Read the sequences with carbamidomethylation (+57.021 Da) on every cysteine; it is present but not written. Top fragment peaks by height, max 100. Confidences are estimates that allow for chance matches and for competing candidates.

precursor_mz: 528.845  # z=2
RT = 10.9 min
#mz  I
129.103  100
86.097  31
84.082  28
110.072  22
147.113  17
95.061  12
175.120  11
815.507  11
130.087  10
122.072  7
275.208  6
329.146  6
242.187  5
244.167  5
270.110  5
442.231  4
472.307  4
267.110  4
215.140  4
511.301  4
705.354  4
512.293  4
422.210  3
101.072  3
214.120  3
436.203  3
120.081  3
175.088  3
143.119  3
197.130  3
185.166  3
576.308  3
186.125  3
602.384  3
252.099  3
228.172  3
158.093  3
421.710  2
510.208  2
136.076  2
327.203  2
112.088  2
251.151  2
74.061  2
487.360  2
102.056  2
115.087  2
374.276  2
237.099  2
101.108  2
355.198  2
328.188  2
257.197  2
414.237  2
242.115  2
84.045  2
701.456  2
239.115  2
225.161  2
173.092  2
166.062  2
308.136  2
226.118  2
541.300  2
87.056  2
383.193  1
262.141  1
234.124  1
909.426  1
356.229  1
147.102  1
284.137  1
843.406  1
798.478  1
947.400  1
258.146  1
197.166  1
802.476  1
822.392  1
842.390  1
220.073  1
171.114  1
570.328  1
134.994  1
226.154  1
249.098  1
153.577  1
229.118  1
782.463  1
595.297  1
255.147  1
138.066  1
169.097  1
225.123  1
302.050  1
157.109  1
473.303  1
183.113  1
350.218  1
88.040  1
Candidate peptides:
1) LKNVDIVKK	0.99
Modifications: none
Chemical formula: C48H89N13O13
Calculated monoisotopic mass: 1055.6703 Da
Intensity explained: 55%
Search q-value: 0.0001
Measured neutral mass: 1055.675 Da
Residues whose order the peaks leave open: none
Peak assignments: y1-H2O at 129.103; Imm-L/I at 86.097; Imm-K-NH3 at 84.082; y1 at 147.113; y7 at 815.507; y1-NH3 at 130.087; y2 at 275.208; int(NVD) at 329.146; b2 at 242.187; int(NVDI) at 442.231; y8^2 at 472.307; y5 at 602.384; y4 at 487.360; y3 at 374.276; Imm-K at 101.108; int(VDI) at 328.188; y2-H2O at 257.197; y6 at 701.456; b2-NH3 at 225.161; Imm-N at 87.056; b3 at 356.229; y7-NH3 at 798.478; b5 at 570.328; Imm-D at 88.040

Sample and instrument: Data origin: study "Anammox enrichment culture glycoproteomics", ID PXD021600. The study's record names Candidatus Kuenenia stuttgartensis and Candidatus Brocadia sapporoensis. Sample details: material: enrichment culture biomass. Digestion: trypsin. MS/MS on Q Exactive, fragmentation by HCD.